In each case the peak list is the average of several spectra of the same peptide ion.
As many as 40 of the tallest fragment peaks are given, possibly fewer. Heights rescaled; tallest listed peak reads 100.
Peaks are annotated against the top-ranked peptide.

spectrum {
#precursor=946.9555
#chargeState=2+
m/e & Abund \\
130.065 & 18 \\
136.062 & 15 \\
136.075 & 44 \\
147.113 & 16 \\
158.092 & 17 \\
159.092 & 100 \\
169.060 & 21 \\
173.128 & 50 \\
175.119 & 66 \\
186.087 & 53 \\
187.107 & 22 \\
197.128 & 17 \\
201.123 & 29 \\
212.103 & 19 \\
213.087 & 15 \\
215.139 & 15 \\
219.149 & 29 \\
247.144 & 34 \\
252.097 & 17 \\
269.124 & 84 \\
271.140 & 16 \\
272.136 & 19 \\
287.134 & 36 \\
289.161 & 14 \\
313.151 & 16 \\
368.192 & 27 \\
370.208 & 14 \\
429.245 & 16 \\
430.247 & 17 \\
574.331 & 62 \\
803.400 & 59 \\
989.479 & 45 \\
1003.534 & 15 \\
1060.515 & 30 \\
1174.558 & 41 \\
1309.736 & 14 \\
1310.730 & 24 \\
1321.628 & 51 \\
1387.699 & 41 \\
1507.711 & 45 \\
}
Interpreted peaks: y(1) at 175.119; y(2) at 289.161; y(5) at 574.331; y(8) at 803.400; y(9) at 989.479; y(10) at 1060.515; y(11) at 1174.558; y(12) at 1321.628; y(13) at 1507.711; b(2) at 186.087; b(3) at 287.134; y(2)-NH3 at 272.136; b(2)-NH3 at 169.060; b(3)-H2O at 269.124; b(4)-H2O at 368.192; a(2) at 158.092; TV-CO internal at 173.128; TV internal at 201.123; Imm-W at 159.092
Proposed sequence: GQTVWFNAWGGDTAINR [0.99]
Modified residues: none | Bond coverage: 11 of 16 | From protein: Protein YnjB (ynjB, P76223) | Protein positions: 32-48 | Stretches of unproven order: G1-Q2, G10-D12, T13-I15

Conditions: The sample comes from Escherichia coli. Peptide fragmentation: HCD.